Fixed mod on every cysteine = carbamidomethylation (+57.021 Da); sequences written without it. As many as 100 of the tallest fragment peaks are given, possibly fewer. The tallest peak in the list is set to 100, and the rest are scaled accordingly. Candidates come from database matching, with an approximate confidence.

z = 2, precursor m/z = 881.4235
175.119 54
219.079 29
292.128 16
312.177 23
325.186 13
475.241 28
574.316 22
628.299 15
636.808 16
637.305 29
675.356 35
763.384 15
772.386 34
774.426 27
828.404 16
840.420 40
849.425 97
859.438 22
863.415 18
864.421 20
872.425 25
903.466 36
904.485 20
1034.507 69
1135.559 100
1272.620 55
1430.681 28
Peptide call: AM(ox)LGTHTMEVTVYHR
Chance of being right: 99%
Modified residues: oxidation on M2; Chemical formula: C75H120N22O23S2; Theoretical neutral mass: 1760.8338 Da; Matched intensity: 77%; Backbone bonds with an ion: 11 of 14; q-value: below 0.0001; Protein: Melanocyte protein PMEL (PMEL, P40967); Position in protein: 177-191; Order taken from the database: A1-M2, G4-T5, T11-V12
Labelled peaks:
* 175.119 = y1
* 219.079 = b2
* 312.177 = y2
* 325.186 = b4-64
* 475.241 = y3
* 628.299 = y10-17^2
* 636.808 = y10^2
* 675.356 = y5
* 763.384 = y13-18^2
* 772.386 = y13^2
* 774.426 = y6
* 849.425 = precursor-64^2
* 872.425 = precursor-18^2
* 903.466 = y7
* 1034.507 = y8
* 1135.559 = y9
* 1272.620 = y10
* 1430.681 = y12

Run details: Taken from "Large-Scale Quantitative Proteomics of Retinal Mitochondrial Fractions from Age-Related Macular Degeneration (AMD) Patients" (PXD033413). Sample source (organism): Homo sapiens. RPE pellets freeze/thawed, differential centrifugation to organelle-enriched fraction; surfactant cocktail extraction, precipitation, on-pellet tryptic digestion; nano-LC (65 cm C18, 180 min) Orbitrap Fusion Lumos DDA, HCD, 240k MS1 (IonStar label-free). Recorded for this sample: material: retinal pigment epithelium, organelle-enriched fraction; clinical group: no AMD (Minnesota Grading System stage 1). Protease for the digest: trypsin. Data acquired on Orbitrap Fusion Lumos.